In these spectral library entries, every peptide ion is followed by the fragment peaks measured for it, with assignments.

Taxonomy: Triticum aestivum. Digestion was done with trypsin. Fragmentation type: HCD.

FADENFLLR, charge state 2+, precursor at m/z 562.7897
[110.072, 61], [112.088, 3] "imm(R-NH3)", [115.087, 4]
[120.081, 100] "imm(F)", [129.103, 16], [130.087, 5]
[136.076, 14], [143.119, 4], [147.113, 8]
[159.093, 4], [171.113, 4], [175.120, 34] "y1"
[183.150, 4], [185.131, 4], [185.165, 31]
[191.118, 25] "a2", [199.181, 54], [201.125, 7]
[209.105, 3], [213.160, 14], [215.140, 4]
[219.114, 9] "b2", [221.130, 4], [225.776, 6]
[227.176, 36], [240.136, 4], [243.135, 6]
[251.151, 4], [269.125, 3], [290.163, 4]
[296.126, 4], [300.156, 10], [304.162, 55]
[308.172, 5], [345.227, 5], [357.250, 4]
[399.226, 6], [401.289, 4] "y3", [409.219, 5]
[419.195, 4], [437.214, 5], [460.253, 5]
[474.209, 5], [507.189, 4], [522.304, 6]
[548.358, 4] "y4", [550.298, 5], [582.249, 4]
[621.370, 5], [626.234, 3], [649.368, 4]
[662.404, 13] "y5", [667.324, 7], [713.290, 4]
[715.371, 4], [791.444, 13] "y6", [810.346, 76]
[829.479, 4], [881.415, 8], [906.470, 35] "y7"
[947.407, 16], [949.420, 5], [977.506, 19] "y8"
[1117.514, 10]
Confidence: secure, 99%